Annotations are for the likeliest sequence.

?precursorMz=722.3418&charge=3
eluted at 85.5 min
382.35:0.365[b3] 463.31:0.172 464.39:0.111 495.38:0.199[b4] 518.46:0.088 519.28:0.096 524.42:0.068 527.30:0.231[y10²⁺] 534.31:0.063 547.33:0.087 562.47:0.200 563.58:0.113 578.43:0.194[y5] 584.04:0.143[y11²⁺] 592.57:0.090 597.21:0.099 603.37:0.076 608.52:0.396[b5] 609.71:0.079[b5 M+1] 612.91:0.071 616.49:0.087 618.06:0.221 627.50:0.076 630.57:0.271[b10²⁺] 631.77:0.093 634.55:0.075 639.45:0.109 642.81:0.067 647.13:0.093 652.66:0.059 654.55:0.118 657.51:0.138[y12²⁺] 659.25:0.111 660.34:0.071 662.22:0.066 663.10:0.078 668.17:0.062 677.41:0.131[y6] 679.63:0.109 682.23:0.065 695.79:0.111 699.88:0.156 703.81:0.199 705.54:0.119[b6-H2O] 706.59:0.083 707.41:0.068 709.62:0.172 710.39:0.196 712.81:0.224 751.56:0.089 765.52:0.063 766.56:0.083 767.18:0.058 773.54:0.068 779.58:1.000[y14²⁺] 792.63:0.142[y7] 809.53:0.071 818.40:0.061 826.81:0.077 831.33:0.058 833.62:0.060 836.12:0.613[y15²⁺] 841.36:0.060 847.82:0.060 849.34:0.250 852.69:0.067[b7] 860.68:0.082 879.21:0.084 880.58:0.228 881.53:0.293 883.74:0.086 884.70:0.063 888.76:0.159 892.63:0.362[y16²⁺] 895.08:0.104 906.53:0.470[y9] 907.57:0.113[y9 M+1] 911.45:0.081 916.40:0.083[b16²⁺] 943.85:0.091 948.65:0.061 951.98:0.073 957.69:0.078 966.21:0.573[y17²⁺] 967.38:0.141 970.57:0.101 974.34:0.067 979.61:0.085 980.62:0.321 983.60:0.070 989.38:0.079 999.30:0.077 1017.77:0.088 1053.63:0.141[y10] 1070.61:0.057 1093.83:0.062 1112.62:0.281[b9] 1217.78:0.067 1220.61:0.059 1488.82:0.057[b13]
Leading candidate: AYFILDEFLM(ox)GGDVQDTSK, secure, 99%
Modified residues: oxidation on M10; Chemical formula: C97H145N21O33S; Monoisotopic mass: 2164.0034 Da; Mass error: +0.1 ppm; Cleavages seen: 12 of 18; Protein: AP-1 complex subunit sigma-1A (Ap1s1, P61967); Residues: 110-128; Precursor neutral mass: 2164.004 Da; Residues whose order the peaks leave open: A1-Y2, D6-E7, Q15-D16, T17-K19

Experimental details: Organism: Mus musculus. Sample details: run type: fraction series; material: brain; extract: whole proteome, in-gel tryptic digest; fraction: 11. The protein sample was treated with trypsin for digestion. Which instrument and fragmentation? LTQ Orbitrap and CID. Fragment m/z values are accurate only to about 0.5.